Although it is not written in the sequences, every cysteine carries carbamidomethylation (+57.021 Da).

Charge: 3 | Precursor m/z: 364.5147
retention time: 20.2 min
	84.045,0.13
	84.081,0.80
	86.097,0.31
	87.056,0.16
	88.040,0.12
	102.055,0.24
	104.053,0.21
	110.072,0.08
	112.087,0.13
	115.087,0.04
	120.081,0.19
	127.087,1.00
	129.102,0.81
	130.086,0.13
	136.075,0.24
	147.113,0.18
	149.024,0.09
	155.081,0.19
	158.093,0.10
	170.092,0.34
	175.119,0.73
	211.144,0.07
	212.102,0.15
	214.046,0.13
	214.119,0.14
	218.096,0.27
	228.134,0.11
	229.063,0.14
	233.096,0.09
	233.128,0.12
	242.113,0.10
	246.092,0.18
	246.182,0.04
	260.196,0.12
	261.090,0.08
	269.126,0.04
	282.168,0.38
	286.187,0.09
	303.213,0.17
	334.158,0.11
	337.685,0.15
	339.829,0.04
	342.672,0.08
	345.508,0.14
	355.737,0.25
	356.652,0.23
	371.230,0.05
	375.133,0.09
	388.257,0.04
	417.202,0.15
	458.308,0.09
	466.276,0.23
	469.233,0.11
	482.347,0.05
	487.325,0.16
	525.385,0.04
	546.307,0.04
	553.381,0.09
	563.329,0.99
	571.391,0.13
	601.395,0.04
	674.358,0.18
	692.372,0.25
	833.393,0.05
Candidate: GPNMEPYKR (99%)
Molecular formula: C47H74N14O14S
Precursor error: -0.6 ppm
Share of listed intensity explained: 61%
Backbone bonds with an ion: 8 of 8
Precursor neutral mass: 1090.522 Da
Peak labels:
mz,ion
127.087,a(2)
563.329,y(4)
84.081,immonium K-17
175.119,y(1)
282.168,y(4)(2+)
218.096,NM-28 internal
692.372,y(5)
136.075,immonium Y
102.055,immonium E
466.276,y(3)
104.053,immonium M
155.081,b(2)
246.092,NM internal
674.358,y(5)-18
303.213,y(2)
87.056,immonium N
212.102,PN internal
337.685,y(5)-18(2+)
345.508,y(8)(3+)
112.087,immonium R-17
84.045,immonium E-18
469.233,y(7)(2+)
158.093,y(1)-17
233.096,ME-28 internal
375.133,NME internal
286.187,y(2)-17
261.090,ME internal
546.307,y(4)-17
269.126,b(3)

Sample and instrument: The biological source of the sample is Dreissena polymorpha. The digestion used trypsin. MS used: Q Exactive HF.